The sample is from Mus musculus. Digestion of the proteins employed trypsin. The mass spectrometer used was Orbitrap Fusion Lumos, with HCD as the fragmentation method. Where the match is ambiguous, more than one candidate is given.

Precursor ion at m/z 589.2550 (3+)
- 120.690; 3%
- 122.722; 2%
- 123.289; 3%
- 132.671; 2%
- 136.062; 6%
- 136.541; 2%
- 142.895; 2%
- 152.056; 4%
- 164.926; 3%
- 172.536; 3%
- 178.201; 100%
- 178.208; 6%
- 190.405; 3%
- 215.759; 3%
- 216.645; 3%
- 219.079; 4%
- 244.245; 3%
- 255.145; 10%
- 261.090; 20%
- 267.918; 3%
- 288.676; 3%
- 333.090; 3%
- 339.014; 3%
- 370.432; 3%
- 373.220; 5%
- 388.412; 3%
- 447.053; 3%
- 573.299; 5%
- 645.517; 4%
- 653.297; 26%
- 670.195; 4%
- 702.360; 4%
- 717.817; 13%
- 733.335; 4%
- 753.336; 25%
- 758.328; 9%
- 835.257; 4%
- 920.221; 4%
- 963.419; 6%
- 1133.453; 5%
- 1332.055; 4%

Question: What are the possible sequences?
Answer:
1) [Acetyl]-AM[Oxidation]AEGERTEC[Carbamidomethyl]AETPR - very high

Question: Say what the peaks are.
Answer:
* 373.220 = y3
* 573.299 = y5
* 733.335 = y6
* 963.419 = y8
* 653.297 = y11^2
* 717.817 = y12^2
* 753.336 = y13^2
* 261.090 = b2
* 255.145 = y2-17

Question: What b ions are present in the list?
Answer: b2.